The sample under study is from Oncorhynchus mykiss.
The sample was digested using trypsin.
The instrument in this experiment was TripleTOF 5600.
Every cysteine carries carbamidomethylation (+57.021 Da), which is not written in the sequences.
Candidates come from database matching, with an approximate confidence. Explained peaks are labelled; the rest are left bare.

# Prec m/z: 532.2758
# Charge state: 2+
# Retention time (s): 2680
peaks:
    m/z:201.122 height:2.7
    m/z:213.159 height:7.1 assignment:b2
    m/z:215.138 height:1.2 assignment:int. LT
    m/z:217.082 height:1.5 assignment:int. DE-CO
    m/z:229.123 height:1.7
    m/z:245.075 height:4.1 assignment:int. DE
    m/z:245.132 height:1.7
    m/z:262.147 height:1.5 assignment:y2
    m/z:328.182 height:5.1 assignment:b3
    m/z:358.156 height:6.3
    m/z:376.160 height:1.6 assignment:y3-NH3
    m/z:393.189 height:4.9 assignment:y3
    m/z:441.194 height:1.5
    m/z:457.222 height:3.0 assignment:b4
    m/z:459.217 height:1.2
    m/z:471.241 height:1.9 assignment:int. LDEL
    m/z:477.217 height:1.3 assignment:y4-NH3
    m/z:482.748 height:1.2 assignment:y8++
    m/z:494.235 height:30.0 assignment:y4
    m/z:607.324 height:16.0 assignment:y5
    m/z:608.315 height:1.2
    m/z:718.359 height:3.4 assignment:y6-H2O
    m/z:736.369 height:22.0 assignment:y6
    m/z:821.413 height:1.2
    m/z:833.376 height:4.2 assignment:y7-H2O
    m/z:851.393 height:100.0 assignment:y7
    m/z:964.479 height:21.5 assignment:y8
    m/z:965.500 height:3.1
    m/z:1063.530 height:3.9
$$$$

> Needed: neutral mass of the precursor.
Mass (neutral) 1062.537 Da, computed as (m/z − 1.00728) × 2.

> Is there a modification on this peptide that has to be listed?
Modifications to report: none.

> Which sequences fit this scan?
{"VLDELTMSR": 0.99}

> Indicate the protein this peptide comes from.
IF rod domain-containing protein (GSONMT00075409001, A0A060WGN8), residues 240 to 248; it is shared, with other genes numbering 2.

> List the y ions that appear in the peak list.
y2, y3, y4, y5, y6, y7 and y8.

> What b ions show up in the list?
b2, b3 and b4.